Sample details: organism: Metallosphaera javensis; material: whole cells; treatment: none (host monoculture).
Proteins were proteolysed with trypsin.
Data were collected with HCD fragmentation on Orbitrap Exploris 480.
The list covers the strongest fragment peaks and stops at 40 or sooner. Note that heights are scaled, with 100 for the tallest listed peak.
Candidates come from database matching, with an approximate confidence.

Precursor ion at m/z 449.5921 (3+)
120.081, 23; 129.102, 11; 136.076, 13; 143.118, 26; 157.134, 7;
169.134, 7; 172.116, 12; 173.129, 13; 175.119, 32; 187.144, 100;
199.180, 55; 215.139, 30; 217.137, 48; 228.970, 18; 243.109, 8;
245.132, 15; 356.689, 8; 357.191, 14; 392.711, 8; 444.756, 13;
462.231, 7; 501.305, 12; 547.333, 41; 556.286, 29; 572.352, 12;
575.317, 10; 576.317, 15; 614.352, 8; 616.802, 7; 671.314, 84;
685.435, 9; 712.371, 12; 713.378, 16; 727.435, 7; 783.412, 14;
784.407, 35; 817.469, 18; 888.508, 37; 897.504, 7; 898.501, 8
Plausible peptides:
1) TLMLAGNVPFKR | 0.99
PTMs: none
Molecular formula: C61H103N17O15S
Calculated mass: 1345.7540 Da
Precursor error: +0.3 ppm
Observed mass: 1345.754 Da
Fragment annotation: 187.144: a2; 547.333: y4; 888.508: y8; 175.119: y1; 215.139: b2; 120.081: F immonium; 817.469: y7; 783.412: b8-17; 444.756: y8(2+); 501.305: y9(2+); 243.109: int(AGN)